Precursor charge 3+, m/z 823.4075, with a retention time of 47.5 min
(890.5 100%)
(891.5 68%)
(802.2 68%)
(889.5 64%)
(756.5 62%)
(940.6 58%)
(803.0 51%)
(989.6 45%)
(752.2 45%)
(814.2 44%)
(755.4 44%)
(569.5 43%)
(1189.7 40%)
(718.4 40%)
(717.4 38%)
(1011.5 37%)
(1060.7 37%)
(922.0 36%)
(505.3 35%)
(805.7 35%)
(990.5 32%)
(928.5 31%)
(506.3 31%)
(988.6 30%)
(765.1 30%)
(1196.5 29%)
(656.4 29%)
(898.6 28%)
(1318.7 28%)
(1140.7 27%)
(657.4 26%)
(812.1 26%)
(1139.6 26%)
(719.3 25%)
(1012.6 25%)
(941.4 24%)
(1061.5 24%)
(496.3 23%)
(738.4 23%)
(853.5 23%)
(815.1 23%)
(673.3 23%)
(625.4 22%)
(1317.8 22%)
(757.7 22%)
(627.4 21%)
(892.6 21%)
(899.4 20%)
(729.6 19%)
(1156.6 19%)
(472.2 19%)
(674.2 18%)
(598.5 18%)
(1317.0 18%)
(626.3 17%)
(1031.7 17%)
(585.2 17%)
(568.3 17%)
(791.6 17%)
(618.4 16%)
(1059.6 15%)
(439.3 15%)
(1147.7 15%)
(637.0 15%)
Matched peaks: 496.3 (y4) | 625.4 (y5 +E) | 738.4 (y6 +I) | 853.5 (y7 +D) | 940.6 (y8 +S) | 1011.5 (y9 +A) | 1139.6 (y10 +Q) | 1196.5 (y11 +G) | 898.6 (y17(2+)) | 673.3 (b5) | 637.0 (b11(2+)) | 729.6 (b13(2+) +GQ) | 1147.7 (b21(2+)) | 656.4 (b5-NH3 or b12-H2O(2+)) | 765.1 (y14(2+) or b14(2+)) | 941.4 (y8 13C) | 1012.6 (y9 13C)
Matches:
#1 M(+15.99)M(+15.99)IHQPLGGFQGQASDIEIHAR	0.99
Elemental formula: C105H166N32O33S2 | Calculated mass: 2467.1736 Da | Precursor mass error: +10.9 ppm | Intensity explained: 23% | Bonds covered: 10 of 21 | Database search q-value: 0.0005 | Residues whose order the peaks leave open: M1-Q5, P6-Q11, I19-A21

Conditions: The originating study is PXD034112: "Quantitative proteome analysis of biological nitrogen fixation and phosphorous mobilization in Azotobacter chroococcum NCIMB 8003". Sample details: organism: Azotobacter chroococcum; strain: NCIMB 8003; material: cells. The protease used was trypsin. For these measurements the instrument was Orbitrap Fusion and fragmentation was done by CID. Expect fragment mass errors of up to 0.5 m/z.